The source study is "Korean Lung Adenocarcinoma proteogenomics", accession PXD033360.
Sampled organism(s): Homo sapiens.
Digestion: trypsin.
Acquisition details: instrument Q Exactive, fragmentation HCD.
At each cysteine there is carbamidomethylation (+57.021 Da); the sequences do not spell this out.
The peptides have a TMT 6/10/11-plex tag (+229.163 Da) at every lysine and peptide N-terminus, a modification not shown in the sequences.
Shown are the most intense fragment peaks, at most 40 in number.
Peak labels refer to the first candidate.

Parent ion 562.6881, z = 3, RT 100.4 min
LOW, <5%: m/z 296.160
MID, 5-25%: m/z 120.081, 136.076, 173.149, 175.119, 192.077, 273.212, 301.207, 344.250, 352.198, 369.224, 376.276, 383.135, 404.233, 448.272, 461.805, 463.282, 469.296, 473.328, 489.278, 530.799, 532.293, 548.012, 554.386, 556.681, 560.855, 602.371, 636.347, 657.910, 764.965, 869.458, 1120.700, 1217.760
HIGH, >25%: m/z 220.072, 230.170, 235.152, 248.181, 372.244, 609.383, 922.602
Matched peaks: 175.119 = y1 | 369.224 = y3 | 922.602 = y6 | 461.805 = y6²⁺ | 1120.700 = y8 | 560.855 = y8²⁺ | 1217.760 = y9 | 609.383 = y9²⁺ | 657.910 = y10²⁺ | 301.207 = b1 | 372.244 = b2 | 469.296 = b3 | 352.198 = y3-NH3 | 273.212 = a1 | 344.250 = a2 | 556.681 = p-H2O³⁺ | 296.160 = internal-PPT | 554.386 = internal-PVK | 230.170 = intact tag
Sequence: AAPPPTPVKPPR
P(correct): 99%
Other possibilities: none
Mods: only the fixed ones; Calculated monoisotopic mass: 1685.0394 Da; Share of listed intensity explained: 58%; Bond coverage: 7 of 11; From protein: Caveolae-associated protein 3 (CAVIN3, Q969G5); Position in protein: 200-211; Neutral mass: 1685.042 Da; Cleavage: one end was not made by the enzyme; Stretches of unproven order: P5-T6, P7-K9